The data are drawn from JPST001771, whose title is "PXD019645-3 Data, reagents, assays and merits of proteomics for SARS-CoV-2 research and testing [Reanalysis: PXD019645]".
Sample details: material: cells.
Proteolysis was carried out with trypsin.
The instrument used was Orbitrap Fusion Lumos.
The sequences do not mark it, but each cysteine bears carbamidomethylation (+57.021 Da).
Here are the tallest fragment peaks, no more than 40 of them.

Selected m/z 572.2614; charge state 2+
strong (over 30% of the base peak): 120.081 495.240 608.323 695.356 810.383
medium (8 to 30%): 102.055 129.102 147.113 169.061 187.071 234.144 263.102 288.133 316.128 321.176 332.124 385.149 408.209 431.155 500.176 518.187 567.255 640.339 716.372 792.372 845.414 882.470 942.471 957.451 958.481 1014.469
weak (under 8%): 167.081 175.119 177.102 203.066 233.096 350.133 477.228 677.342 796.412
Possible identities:
1) EGFDSISSSSK 99%
Chemical formula: C47H74N12O21
Theoretical neutral mass: 1142.5091 Da
Explained intensity: 78%
Bond coverage: 10 of 10
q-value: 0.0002
Residues whose order the peaks leave open: none
Matched peaks: a1 102.055, F immonium 120.081, y1-18 129.102, y1 147.113, b2-18 169.061, b2 187.071, int DS 203.066, y2 234.144, int FD 263.102, b3-18 316.128, y3 321.176, int FDS-18 332.124, int FDS 350.133, y4 408.209, b4-18 431.155, y5-18 477.228, y5 495.240, b5-18 518.187, y6 608.323, y7-18 677.342, y7 695.356, y8-18 792.372, y8 810.383, y9 957.451, y10 1014.469